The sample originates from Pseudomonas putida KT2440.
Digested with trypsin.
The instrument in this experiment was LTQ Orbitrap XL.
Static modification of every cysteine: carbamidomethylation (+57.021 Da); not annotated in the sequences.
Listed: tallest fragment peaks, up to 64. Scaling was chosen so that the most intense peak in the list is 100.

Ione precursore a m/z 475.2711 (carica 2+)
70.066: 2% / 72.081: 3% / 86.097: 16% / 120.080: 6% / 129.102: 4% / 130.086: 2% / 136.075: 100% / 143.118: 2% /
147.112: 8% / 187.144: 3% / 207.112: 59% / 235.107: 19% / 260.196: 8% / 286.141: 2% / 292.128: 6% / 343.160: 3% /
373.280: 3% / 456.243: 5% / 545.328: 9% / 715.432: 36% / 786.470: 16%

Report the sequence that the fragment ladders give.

Precursor neutral mass is 948.528 Da (m/z 475.2711, charge state 2+).

y ladder as read from the C-terminus, with water plus a proton (19.018) as the base:
y1 147.112: +128.094 = K
y2 260.196: +113.084 = L/I
y3 373.280: +113.084 = L/I
y5 545.328: +172.048 = a gap that may be D + G (this step gives no order)
y7 715.432: +170.104 = a gap that may be A + V, or G + L/I (this step gives no order)
y8 786.470: +71.038 = A
From the last y ion up to MH+: 163.06 = Y

For the b series, read from the N-terminus and start from a proton (1.007):
b2 235.107: +234.100 = a gap that may be A + Y, or F + S, or H + P (this step gives no order)
b3 292.128: +57.021 = G

Joining the ladders at b 292.128 and y 545.328: 113.09 = L/I

Together the steps give YAGL<172.048>LLK, with each open stretch written as its mass. Read L as L or I.

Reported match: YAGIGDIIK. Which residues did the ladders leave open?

The gap of 172.048 is GD, calculated 172.048.
Its calculated mass is 948.528 Da, and the precursor gives 948.528.

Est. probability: 0.99
Fragment annotation:
* 147.11 = y1+
* 260.20 = y2+
* 373.28 = y3+
* 545.33 = y5+
* 715.43 = y7+
* 786.47 = y8+
* 235.11 = b2+
* 292.13 = b3+
* 129.10 = y1-H2O+
* 130.09 = y1-NH3+
* 207.11 = a2+
* 286.14 = internal IGD
* 343.16 = internal GIGD
* 86.10 = immonium L/I
* 136.08 = immonium Y